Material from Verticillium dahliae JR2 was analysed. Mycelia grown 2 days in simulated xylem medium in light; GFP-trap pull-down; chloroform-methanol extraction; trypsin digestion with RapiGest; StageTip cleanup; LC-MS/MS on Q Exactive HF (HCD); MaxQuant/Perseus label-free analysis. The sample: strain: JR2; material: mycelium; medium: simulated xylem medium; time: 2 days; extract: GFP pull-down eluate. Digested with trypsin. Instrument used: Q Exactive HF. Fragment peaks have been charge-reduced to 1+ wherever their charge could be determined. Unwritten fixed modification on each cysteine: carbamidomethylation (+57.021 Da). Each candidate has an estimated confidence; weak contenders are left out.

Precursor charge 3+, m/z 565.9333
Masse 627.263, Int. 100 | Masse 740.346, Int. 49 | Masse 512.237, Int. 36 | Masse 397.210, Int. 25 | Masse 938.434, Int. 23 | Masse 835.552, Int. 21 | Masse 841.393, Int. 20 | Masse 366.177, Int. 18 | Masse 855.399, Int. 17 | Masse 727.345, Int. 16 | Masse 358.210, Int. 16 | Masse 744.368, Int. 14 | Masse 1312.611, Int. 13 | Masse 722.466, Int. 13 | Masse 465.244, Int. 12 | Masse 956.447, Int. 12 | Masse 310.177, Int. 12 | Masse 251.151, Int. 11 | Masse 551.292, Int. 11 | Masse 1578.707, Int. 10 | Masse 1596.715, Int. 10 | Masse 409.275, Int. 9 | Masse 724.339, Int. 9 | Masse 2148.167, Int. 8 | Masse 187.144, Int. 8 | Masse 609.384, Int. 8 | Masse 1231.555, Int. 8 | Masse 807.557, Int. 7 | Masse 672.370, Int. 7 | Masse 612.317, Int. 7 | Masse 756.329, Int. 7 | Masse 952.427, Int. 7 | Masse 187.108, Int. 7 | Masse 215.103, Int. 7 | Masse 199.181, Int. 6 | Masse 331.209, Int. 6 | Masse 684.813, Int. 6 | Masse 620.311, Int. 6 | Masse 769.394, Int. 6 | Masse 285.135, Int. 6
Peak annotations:
- y2 +YK, 310.177
- y3 +S, 397.210
- y4 +D, 512.237
- y5 +D, 627.263
- y6 +I, 740.346
- y7 +T, 841.393
- y10 +FDQ, 1231.555
- y11^2 +H, 684.813
- y13 +DL, 1596.715
- b2 +VD, 215.103
- b4 +LH, 465.244
- b5 +F, 612.317
- b6 +D, 727.345
- b7 +Q, 855.399
- b8 +T, 956.447
- y8-17, 952.427
- y13-18, 1578.707
- b8-18, 938.434
- a2, 187.108
- internal LH, 251.151
- internal HF, 285.135
- internal DLH, 366.177
First choice: VDLHFDQTIDDSYK
Estimated confidence: 0.99
PTMs: none
Molecular formula: C75H110N18O27
Monoisotopic mass: 1694.7788 Da
Precursor error: -0.4 ppm
Neutral mass: 1694.778 Da
Peptide ends: one end was not made by the enzyme
Order taken from the database: Y13-K14